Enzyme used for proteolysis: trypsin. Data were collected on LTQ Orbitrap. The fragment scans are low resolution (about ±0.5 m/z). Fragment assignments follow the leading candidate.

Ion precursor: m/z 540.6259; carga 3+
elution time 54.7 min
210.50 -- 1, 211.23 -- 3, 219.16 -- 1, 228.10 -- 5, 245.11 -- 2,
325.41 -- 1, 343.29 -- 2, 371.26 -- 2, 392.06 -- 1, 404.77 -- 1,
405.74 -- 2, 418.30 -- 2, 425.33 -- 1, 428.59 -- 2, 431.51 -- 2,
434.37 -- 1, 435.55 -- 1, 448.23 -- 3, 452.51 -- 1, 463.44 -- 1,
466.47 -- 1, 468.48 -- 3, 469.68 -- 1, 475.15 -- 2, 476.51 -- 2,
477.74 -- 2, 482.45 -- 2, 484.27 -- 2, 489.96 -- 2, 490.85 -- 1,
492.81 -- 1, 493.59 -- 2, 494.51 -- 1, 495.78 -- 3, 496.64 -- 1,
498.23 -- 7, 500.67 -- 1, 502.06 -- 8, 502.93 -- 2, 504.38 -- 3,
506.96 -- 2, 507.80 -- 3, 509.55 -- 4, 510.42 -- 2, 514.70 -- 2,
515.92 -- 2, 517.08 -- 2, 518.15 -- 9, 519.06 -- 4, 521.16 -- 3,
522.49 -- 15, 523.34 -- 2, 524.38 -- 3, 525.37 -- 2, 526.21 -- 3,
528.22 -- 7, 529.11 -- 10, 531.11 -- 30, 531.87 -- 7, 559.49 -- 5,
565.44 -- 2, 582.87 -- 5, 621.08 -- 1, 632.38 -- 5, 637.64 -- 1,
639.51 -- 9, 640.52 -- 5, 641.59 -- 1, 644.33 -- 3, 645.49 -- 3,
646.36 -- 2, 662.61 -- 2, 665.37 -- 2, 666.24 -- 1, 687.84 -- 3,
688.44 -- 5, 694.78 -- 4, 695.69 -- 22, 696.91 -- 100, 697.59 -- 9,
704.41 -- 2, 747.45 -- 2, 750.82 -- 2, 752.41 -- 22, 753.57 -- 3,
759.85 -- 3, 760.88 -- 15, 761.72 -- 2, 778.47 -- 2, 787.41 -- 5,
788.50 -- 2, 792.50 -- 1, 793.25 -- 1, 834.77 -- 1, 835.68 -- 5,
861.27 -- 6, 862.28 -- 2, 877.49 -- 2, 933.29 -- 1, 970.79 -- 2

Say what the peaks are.
- y_10²⁺, 582.87
- y_11²⁺, 639.51
- y_12²⁺, 696.91
- y_13²⁺, 760.88
- b_2, 228.10
- b_3, 343.29
- b_6-H2O, 632.38

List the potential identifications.
VQDLGHGC[+57.0215]IFLVQK[+6.0201], probability 99%

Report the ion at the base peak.
The peak at m/z 696.91 is the ion y_12²⁺, which here means the last 12 residues (DLGHGCIFLVQK), charge 2+.

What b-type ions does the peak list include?
b2 and b3.